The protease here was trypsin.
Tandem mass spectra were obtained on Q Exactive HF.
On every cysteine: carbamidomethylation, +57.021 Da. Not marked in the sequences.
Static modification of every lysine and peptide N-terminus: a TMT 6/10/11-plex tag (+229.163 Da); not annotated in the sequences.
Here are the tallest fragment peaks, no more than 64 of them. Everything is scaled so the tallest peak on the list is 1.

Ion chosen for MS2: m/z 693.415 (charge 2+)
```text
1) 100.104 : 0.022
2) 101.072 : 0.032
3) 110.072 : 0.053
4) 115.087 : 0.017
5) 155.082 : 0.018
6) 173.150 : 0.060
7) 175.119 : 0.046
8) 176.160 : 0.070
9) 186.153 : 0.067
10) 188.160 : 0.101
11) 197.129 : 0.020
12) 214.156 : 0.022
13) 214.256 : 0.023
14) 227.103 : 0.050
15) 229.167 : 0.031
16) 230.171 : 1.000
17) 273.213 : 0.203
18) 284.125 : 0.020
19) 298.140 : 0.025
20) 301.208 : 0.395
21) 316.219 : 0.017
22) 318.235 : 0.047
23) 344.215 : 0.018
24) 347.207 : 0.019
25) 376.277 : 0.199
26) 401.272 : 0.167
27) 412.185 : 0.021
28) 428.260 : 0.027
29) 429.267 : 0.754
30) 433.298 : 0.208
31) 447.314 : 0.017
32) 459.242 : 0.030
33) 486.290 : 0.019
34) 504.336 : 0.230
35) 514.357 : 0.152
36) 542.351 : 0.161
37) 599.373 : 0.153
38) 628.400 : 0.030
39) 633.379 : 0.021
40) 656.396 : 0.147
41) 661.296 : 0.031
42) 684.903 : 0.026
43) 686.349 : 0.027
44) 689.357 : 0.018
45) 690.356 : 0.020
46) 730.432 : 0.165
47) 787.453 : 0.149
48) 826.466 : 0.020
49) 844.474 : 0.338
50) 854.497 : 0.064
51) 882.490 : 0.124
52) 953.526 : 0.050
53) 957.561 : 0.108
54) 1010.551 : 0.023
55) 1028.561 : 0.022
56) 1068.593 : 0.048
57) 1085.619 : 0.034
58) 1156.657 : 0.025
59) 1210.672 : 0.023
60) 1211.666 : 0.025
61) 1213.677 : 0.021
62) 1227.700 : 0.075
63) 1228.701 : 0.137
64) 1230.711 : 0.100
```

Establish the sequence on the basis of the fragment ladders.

The precursor is at m/z 693.415, its charge is 2+, and its neutral mass is 1384.815 Da.

The y series goes from the C-terminus, and its starting value is water plus a proton (19.018):
y1 376.277: +357.259 = K(+229.16)
y2 433.298: +57.021 = G
y3 504.336: +71.038 = A
y4 633.379: +129.043 = E
y5 730.432: +97.053 = P
y6 787.453: +57.021 = G
y7 844.474: +57.021 = G
y8 957.561: +113.087 = L/I
y9 1085.619: +128.058 = Q
Intact peptide (MH+) less the final y ion: 300.20 = A with the terminal +229.16

b ions read from the N-terminal end; the starting point is a proton (1.007):
b1 301.208: +300.201 = A with the terminal +229.16
b2 429.267: +128.059 = Q
b3 542.351: +113.084 = L/I
b4 599.373: +57.022 = G
b5 656.396: +57.023 = G
b7 882.490: +226.094 = a gap, perhaps E + P
b8 953.526: +71.036 = A
b9 1010.551: +57.025 = G
(MH+ - H2O) less the final b ion: 357.26 = K(+229.16)

Peptide: AQIGGPEAGK | calculated mass: 1384.808 Da. Telling L from I takes more than these masses.

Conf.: 99%
What each peak is: {"376.277": "y1", "433.298": "y2", "504.336": "y3", "633.379": "y4", "730.432": "y5", "787.453": "y6", "844.474": "y7", "957.561": "y8", "1085.619": "y9", "301.208": "b1", "429.267": "b2", "542.351": "b3", "599.373": "b4", "656.396": "b5", "882.490": "b7", "953.526": "b8", "1010.551": "b9", "826.466": "y7-H2O", "1068.593": "y9-NH3", "273.213": "a1", "401.272": "a2", "514.357": "a3", "628.400": "a5", "854.497": "a7", "684.903": "parent-NH3²⁺", "155.082": "internal-GP", "227.103": "internal-PE", "284.125": "internal-GPE", "298.140": "internal-PEA", "101.072": "imm(Q)", "230.171": "intact tag"}